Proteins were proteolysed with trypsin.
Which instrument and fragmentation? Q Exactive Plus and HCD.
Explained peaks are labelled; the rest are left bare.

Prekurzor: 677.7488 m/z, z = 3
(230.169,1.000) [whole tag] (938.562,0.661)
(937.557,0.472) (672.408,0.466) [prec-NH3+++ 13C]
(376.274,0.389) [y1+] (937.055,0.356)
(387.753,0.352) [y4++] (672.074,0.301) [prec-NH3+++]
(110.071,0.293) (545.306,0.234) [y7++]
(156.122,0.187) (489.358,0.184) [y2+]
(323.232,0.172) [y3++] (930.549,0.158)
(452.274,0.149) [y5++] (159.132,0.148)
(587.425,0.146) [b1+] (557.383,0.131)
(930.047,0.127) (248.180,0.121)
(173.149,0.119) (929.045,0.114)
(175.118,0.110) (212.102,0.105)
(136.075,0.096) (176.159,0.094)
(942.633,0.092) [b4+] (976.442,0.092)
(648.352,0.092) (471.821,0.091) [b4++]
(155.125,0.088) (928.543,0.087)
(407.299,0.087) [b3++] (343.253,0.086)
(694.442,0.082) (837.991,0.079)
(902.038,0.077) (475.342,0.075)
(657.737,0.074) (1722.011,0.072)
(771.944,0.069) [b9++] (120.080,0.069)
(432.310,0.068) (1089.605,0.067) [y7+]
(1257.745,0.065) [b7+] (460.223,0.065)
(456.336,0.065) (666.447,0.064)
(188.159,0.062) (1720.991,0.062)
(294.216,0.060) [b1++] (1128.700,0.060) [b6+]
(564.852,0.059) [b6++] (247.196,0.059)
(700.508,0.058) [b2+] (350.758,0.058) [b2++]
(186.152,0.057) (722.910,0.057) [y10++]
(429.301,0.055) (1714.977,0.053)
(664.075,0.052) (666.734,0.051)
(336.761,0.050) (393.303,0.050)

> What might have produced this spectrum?
[TMT6plex]-K[TMT6plex]LLEGEEERLK[TMT6plex]
Probability correct: 99%
Not ruled out: none close

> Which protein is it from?
Lamin-B1 (Lmnb1, P14733), residues 380 to 390; number of other genes with the same peptide: 1.